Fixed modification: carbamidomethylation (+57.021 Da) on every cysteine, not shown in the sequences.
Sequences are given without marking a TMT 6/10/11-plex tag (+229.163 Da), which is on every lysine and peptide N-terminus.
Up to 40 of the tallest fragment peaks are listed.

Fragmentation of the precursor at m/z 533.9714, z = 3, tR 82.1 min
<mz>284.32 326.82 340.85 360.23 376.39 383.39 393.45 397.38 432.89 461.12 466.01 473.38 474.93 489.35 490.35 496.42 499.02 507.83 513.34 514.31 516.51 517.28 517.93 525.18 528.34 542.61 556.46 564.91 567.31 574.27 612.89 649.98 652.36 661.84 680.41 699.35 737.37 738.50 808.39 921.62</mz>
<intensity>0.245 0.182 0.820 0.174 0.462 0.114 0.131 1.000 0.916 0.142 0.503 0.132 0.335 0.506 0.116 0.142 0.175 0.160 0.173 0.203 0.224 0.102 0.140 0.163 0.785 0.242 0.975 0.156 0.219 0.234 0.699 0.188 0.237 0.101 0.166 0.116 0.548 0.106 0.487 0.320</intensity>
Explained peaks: y1 +K at 376.39, y2 +L at 489.35, y3 +Y at 652.36, y3++ at 326.82, b5++ at 393.45, b6++ +Y at 474.93, b7++ +Y at 556.46, b8++ +L at 612.89, b3-H2O at 567.31, b4-H2O at 680.41, b4-H2O++ at 340.85, precursor-H2O+++ at 528.34, y2 13C at 490.35
Peptide call: MHSLSYYLK
Estimated confidence: probable
Mods: only the fixed ones | Formula: C69[13C]8H120N14[15N]2O18S | Error: +1.7 ppm | Bonds covered: 4 of 8 | Source protein: SPARC-like protein 1 (Sparcl1, P70663) | Location: 362-370 | Organism: Mus musculus | Residues whose order the peaks leave open: M1-S5

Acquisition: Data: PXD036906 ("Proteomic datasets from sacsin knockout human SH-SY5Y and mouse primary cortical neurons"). This sample is of Mus musculus origin. Digested with trypsin. Precursors were fragmented using CID. Fragment masses are of low resolution, good to about 0.5 m/z.